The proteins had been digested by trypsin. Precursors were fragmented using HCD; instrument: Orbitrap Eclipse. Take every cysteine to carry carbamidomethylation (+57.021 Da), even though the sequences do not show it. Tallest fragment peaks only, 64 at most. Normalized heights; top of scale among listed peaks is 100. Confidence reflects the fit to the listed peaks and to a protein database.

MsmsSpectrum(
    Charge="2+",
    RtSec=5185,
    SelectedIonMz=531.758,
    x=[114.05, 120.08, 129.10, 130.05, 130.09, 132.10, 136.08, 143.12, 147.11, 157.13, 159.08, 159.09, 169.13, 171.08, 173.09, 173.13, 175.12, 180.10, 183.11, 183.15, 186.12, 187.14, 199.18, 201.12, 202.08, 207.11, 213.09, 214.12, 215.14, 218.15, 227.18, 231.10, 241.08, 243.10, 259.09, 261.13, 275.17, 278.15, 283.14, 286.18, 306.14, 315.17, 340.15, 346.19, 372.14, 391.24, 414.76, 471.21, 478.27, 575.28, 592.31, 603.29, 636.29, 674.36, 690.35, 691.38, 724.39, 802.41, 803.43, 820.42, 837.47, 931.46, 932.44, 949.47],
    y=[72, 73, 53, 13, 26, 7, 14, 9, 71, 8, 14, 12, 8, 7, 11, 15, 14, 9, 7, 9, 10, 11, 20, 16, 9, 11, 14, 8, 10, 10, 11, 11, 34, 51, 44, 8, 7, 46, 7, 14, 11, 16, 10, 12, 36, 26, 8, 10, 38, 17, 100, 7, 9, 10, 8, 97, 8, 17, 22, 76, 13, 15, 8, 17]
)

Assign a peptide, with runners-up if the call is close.
[Acetyl]-AEEVNSLMK
Match confidence: high
Other candidates: none

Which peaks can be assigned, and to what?
| m/z | ion |
|---|---|
| 114.05 | b1 |
| 129.10 | y1-H2O |
| 130.09 | y1-NH3 |
| 147.11 | y1 |
| 173.13 | internal SL-CO |
| 183.11 | internal SL-H2O |
| 186.12 | internal VN-CO |
| 201.12 | internal SL |
| 202.08 | internal NS |
| 214.12 | internal VN |
| 231.10 | internal EE-CO |
| 241.08 | internal EE-H2O |
| 243.10 | b2 |
| 259.09 | internal EE |
| 261.13 | y2-NH3 |
| 278.15 | y2 |
| 315.17 | internal NSL |
| 346.19 | y6++ |
| 372.14 | b3 |
| 391.24 | y3 |
| 471.21 | b4 |
| 478.27 | y4 |
| 575.28 | y5-NH3 |
| 592.31 | y5 |
| 691.38 | y6 |
| 802.41 | y7-H2O |
| 820.42 | y7 |
| 931.46 | y8-H2O |
| 932.44 | y8-NH3 |
| 949.47 | y8 |

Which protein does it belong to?
5'-nucleotidase (Nt5c3b, G3HLV2), residues 2 to 10; the same sequence is also encoded elsewhere (other genes: 1).